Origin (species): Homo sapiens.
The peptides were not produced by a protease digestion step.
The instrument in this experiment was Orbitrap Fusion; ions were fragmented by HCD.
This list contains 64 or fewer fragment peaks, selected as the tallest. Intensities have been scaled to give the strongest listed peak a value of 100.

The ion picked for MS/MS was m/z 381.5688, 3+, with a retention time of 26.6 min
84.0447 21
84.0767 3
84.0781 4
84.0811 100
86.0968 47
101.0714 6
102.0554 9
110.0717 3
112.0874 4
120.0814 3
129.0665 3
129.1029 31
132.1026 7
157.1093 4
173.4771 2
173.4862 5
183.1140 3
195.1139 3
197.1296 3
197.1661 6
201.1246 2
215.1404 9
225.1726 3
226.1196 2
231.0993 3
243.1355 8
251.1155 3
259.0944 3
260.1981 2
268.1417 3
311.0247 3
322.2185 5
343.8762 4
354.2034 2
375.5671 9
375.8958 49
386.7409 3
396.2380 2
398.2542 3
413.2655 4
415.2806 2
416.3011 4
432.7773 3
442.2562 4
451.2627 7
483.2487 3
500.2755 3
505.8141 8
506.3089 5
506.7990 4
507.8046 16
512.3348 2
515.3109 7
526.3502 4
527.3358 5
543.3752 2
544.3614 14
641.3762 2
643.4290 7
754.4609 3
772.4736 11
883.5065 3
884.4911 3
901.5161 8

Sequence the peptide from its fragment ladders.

Precursor neutral mass is 1141.685 Da (m/z 381.5688, charge state 3+).

For the y series, read from the C-terminus and start from water plus a proton (19.018):
y1 132.1026: +113.0848 = L/I
y2 260.1981: +128.0955 = K
y3 416.3011: +156.1030 = R
y4 544.3614: +128.0603 = Q
y5 643.4290: +99.0676 = V
y6 772.4736: +129.0446 = E
y7 901.5161: +129.0425 = E
Final y -> MH+: 241.18 = a mass that would fit K + L/I

b-ion ladder, read starting at the N-terminus, from a single proton (1.007):
b ion 500.2755: +499.2682 = a gap, not read here
b ion 883.5065: +383.2310 = a gap, not read here
Delta (MH+ - H2O - last b): 241.17 = a mass that would fit K + L/I

The steps fix (241.18 Da)EEVQRKL, where a mass stands for residues that they leave open. L stands for leucine or isoleucine, which have the same mass.

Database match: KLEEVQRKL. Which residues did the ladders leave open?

KL weighs 241.179, for the gap of 241.18.
Calculated mass 1141.682 Da; observed 1141.685 Da.

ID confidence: 0.99
Ions assigned: Imm-E-H2O at 84.0447; Imm-K-NH3 at 84.0811; Imm-L/I at 86.0968; Imm-Q at 101.0714; Imm-E at 102.0554; Imm-R-NH3 at 112.0874; y1 at 132.1026; internal-LE-CO at 215.1404; internal-EE-CO at 231.0993; internal-LE at 243.1355; internal-EE at 259.0944; y2 at 260.1981; y5²⁺ at 322.2185; b3-NH3 at 354.2034; parent-H2O³⁺ at 375.5671; parent-NH3³⁺ at 375.8958; y6²⁺ at 386.7409; internal-QRK at 413.2655; y3 at 416.3011; b7²⁺ at 442.2562; y7²⁺ at 451.2627; b4-NH3 at 483.2487; b4 at 500.2755; b8²⁺ at 506.3089; y8²⁺ at 507.8046; internal-VQRK at 512.3348; y4-H2O at 526.3502; y4-NH3 at 527.3358; y4 at 544.3614; y5 at 643.4290; y6-H2O at 754.4609; y6 at 772.4736; b7 at 883.5065; y7-NH3 at 884.4911; y7 at 901.5161